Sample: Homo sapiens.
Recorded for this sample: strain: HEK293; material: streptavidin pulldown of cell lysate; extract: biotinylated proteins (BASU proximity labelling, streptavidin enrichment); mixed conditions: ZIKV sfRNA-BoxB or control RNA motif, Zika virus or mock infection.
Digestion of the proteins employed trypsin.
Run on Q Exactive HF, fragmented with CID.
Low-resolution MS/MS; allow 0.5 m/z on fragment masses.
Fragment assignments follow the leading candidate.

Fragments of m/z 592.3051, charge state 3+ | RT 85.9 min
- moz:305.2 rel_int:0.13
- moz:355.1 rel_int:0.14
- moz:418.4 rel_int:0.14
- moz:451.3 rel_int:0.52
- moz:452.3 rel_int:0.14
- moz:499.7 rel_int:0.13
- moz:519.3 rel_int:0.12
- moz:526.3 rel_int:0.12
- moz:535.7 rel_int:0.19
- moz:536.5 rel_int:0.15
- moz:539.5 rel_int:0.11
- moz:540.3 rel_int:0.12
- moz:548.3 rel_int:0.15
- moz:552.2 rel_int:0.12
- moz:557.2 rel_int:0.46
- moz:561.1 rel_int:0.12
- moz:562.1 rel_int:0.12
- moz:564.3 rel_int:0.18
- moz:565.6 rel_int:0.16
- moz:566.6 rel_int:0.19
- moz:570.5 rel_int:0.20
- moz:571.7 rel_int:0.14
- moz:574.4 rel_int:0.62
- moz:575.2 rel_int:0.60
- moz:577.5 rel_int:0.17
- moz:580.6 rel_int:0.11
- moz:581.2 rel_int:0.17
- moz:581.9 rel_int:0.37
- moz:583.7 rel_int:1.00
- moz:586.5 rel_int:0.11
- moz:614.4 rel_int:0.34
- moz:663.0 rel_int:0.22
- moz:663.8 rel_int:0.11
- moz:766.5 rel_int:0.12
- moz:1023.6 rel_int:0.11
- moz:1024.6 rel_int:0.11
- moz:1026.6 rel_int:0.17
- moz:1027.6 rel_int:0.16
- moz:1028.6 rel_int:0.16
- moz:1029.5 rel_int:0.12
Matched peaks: 451.3 [y1+ +K[+304.2071]]; 614.4 [y2+ +Y]; 583.7 [y6++]; 499.7 [b6++]; 581.2 [b7++ +Y]; 574.4 [y6-H2O++]; 586.5 [precursor-H2O+++]
First choice: [+304.2071]-M[+15.9949]GTDIC[+57.0215]YYK[+304.2071] (weak) / [+304.2071]-M[+15.9949]SGWESYYK[+304.2071] (very weak)
More than one sequence is compatible with the scan.
Precursor neutral mass: 1773.893 Da